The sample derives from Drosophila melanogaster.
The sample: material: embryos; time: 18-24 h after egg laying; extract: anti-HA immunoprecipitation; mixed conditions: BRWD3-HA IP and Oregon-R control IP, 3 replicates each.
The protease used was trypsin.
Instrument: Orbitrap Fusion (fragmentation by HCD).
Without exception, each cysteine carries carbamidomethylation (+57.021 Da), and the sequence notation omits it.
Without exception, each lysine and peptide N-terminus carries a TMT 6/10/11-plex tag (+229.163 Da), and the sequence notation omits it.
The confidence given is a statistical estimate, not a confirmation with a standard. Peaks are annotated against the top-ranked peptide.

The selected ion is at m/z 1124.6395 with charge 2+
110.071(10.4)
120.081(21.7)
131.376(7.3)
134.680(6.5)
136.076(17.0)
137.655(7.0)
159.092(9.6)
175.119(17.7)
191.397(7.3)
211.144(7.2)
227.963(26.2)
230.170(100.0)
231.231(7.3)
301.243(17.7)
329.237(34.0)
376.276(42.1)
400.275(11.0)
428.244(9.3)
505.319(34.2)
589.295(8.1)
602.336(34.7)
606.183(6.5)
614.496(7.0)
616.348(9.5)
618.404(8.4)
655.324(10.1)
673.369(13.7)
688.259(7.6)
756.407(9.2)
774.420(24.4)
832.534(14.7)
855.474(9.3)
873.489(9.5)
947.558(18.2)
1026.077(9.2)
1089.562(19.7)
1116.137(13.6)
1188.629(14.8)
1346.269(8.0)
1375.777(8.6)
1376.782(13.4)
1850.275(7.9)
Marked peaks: 230.170 is tag ion; 301.243 is a1; 329.237 is b1; 376.276 is y1; 400.275 is b2; 505.319 is y2; 602.336 is b4; 618.404 is y3; 673.369 is b5; 756.407 is b6-H2O; 774.420 is b6; 832.534 is y5; 855.474 is b7-H2O; 873.489 is b7; 947.558 is y6; 1089.562 is b9; 1116.137 is prec-NH3^2+; 1188.629 is b10; 1375.777 is y10; 1376.782 is y10 iso1
Peptide: VASDATVTDVIDTLIEK, probability 99%
Formula: C93[13C]8H172N20[15N]2O34
Calculated monoisotopic mass: 2247.2615 Da
Intensity explained: 66%
Bond coverage: 13 of 16
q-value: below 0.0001
Organism: Drosophila melanogaster
Neutral mass: 2247.264 Da
Residues the ladder does not order: S3-D4, T8-D9, T13-L14